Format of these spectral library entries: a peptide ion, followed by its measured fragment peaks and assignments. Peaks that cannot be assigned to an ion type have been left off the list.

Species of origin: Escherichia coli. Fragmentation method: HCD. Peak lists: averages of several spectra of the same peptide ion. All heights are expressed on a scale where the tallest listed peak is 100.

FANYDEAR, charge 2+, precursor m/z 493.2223
102.055 = 2 = imm(E)
112.087 = 1 = imm(R-NH3)
120.081 = 100 = imm(F)
136.076 = 7 = imm(Y)
158.093 = 4 = y1-NH3
175.119 = 13 = y1
186.088 = 2 = int AN
191.118 = 32 = a2
219.113 = 13 = b2
229.130 = 2 = y2-NH3
245.077 = 1 = int DE
246.156 = 14 = y2
250.119 = 4 = int NY-CO
278.114 = 2 = int NY
279.097 = 1 = int YD
333.156 = 3 = b3
357.189 = 2 = y3-H2O
375.199 = 14 = y3
473.200 = 1 = y4-NH3
490.226 = 11 = y4
653.290 = 13 = y5
750.306 = 8 = y6-NH3
767.333 = 32 = y6
821.343 = 5 = y7-NH3
838.370 = 17 = y7
Estimated confidence: firm, 99%

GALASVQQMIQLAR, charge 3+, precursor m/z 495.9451
104.054 = 41 = imm(M)
129.067 = 27 = b2
158.093 = 7 = y1-NH3
159.114 = 24 = int SV-CO
175.120 = 44 = y1
187.109 = 15 = int SV
228.135 = 14 = int VQ
246.157 = 21 = y2
257.126 = 15 = int QQ
297.157 = 10 = int SVQ-H2O
313.189 = 12 = b4
315.168 = 7 = int SVQ
359.242 = 34 = y3
443.228 = 7 = int SVQQ
469.291 = 10 = y4-H2O
470.275 = 15 = y4-NH3
481.280 = 10 = b6-H2O
487.301 = 100 = y4
499.289 = 8 = b6
600.386 = 79 = y5
627.347 = 9 = b7
731.427 = 51 = y6
842.459 = 10 = y7-NH3
859.485 = 44 = y7
970.516 = 13 = y8-NH3
987.544 = 20 = y8
Estimated confidence: firm, 99%